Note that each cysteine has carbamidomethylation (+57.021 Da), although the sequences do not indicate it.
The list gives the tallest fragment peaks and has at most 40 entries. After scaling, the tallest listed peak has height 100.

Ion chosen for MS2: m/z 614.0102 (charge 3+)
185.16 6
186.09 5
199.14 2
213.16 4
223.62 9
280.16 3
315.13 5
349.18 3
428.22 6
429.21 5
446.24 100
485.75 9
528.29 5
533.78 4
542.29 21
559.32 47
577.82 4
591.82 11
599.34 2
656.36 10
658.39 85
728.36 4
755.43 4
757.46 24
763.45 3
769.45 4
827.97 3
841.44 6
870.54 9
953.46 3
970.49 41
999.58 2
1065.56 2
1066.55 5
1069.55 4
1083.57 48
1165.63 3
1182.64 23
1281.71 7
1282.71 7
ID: ANELGKDIELVVLPSSR
P(correct): 99%
Intensity explained: 93% | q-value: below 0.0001 | Organism: Ferrimicrobium acidiphilum
Fragment matches: 349.18: y3, 446.24: y4, 223.62: y4 2+, 559.32: y5, 280.16: y5 2+, 658.39: y6, 757.46: y7, 870.54: y8, 999.58: y9, 763.45: y14 2+, 827.97: y15 2+, 186.09: b2, 315.13: b3, 428.22: b4, 728.36: b7, 841.44: b8, 970.49: b9, 485.75: b9 2+, 1083.57: b10, 542.29: b10 2+, 1182.64: b11, 591.82: b11 2+, 1281.71: b12, 429.21: y4-NH3, 953.46: b9-NH3, 1065.56: b10-H2O, 1066.55: b10-NH3, 533.78: b10-NH3 2+, 185.16: internal LV-CO, 199.14: internal VV, 213.16: internal LV, 1282.71: b12 iso1

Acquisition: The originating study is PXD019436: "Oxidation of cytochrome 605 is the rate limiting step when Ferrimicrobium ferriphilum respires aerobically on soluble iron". Species of origin: Ferrimicrobium acidiphilum DSM 19497. The sample: strain: DSM 19497; material: cells. Enzyme used for proteolysis: trypsin. Setup: Orbitrap Fusion, HCD.